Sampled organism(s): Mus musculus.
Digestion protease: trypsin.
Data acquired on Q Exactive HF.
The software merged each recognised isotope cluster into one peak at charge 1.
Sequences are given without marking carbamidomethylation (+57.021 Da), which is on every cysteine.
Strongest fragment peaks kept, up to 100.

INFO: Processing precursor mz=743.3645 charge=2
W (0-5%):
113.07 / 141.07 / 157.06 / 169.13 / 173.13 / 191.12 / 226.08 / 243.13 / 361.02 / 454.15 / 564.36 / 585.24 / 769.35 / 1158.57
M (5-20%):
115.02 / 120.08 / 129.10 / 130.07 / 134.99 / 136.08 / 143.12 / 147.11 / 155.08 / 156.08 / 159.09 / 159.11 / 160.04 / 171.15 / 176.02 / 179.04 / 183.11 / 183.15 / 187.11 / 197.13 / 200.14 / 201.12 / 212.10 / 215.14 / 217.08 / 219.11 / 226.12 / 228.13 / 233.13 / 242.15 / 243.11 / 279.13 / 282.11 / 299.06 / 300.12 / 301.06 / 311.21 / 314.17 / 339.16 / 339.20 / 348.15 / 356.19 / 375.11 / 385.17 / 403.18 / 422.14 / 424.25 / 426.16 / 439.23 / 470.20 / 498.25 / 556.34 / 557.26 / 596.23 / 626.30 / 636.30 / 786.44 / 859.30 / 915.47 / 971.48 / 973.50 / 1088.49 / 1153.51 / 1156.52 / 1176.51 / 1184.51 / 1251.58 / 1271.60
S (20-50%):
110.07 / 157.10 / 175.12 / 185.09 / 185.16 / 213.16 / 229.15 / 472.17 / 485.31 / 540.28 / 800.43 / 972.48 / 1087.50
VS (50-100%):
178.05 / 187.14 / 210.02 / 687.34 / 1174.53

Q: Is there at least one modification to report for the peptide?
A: No.

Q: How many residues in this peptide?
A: Length: 13 residues.

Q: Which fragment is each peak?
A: {"175.12": "y1", "439.23": "y3", "540.28": "y4", "687.34": "y5", "800.43": "y6", "915.47": "y7", "972.48": "y8", "1087.50": "y9", "1174.53": "y10", "1271.60": "y11", "636.30": "y11^2", "215.14": "b2", "1156.52": "y10-18", "197.13": "b2-18", "187.14": "a2", "282.11": "int PSD-18", "300.12": "int PSD", "375.11": "int SDGD", "472.17": "int PSDGD", "120.08": "imm F", "136.08": "imm Y"}

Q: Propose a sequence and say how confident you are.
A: TIPSDGDIFTYTR
Match probability: 99%
Could also be: -

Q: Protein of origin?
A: Aldehyde dehydrogenase 1A1 (Aldh1a1, P24549), residues 144 to 156.

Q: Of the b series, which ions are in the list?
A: b2.

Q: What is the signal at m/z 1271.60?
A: The ion at m/z 1271.60 is y11, corresponding to the last 11 residues (PSDGDIFTYTR), charge 1+.